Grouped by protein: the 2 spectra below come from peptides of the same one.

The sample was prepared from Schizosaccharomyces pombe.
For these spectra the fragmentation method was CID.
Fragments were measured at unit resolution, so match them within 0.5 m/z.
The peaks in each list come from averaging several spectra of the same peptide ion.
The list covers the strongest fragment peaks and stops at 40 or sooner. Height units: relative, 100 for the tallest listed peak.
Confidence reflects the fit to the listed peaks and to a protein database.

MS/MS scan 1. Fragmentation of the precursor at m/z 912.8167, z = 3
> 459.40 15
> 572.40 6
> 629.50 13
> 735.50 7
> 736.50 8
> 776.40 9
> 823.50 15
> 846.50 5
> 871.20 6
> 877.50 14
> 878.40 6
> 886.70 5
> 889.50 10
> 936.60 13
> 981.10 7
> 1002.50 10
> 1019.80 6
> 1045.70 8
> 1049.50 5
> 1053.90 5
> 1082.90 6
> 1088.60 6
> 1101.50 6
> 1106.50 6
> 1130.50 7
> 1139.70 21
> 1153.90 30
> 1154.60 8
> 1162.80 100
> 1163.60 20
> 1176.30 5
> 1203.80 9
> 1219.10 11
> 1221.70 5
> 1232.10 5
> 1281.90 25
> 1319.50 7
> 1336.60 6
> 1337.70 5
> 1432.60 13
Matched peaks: 459.40 [y4], 572.40 [y5], 629.50 [y6], 776.40 [y7], 877.50 [y8], 1162.80 [y22++], 1219.10 [y23++], 889.50 [b8], 1002.50 [b9], 1319.50 [b12], 1432.60 [b13], 981.10 [b19++], 1139.70 [b22++], 1203.80 [b23++], 1232.10 [b24++], 1281.90 [b25++], 1045.70 [b20-H2O++], 1130.50 [b22-H2O++], 1153.90 [y22-H2O++ or y22-NH3++], 878.40 [y8 isotope]
Likeliest peptide: EAVIPYDTLVFAIGAGNQTFGIQGVR
Certainty: very high

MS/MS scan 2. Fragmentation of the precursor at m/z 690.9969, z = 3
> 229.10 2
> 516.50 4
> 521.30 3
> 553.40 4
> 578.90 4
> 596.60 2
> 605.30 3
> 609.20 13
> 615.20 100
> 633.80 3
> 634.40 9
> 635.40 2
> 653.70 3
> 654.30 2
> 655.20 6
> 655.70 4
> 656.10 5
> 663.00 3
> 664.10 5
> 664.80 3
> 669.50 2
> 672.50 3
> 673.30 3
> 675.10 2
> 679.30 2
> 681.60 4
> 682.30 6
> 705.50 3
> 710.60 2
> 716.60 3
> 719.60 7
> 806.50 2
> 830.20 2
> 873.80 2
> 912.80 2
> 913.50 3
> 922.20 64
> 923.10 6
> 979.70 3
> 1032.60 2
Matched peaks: 521.30 [y5], 634.40 [y6], 705.50 [y7], 806.50 [y8], 716.60 [y13++], 873.80 [y16++], 922.20 [y17++], 615.20 [y17+++], 979.70 [y18++], 229.10 [b2], 553.40 [b10++], 719.60 [b13++], 609.20 [y17-H2O+++], 635.40 [y6 isotope]
Likeliest peptide: IDPSNIHQAEC[+57.0215]TAIDTSAK
Certainty: very high

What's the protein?
Probable NADH-ubiquinone oxidoreductase C947.15c, mitochondrial (SPBC947.15c, O43090).

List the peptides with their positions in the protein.
IDPSNIHQAECTAIDTSAK (156-174), EAVIPYDTLVFAIGAGNQTFGIQGVR (189-214).

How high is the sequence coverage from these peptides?
Coverage: 45 of 551 residues, 8%.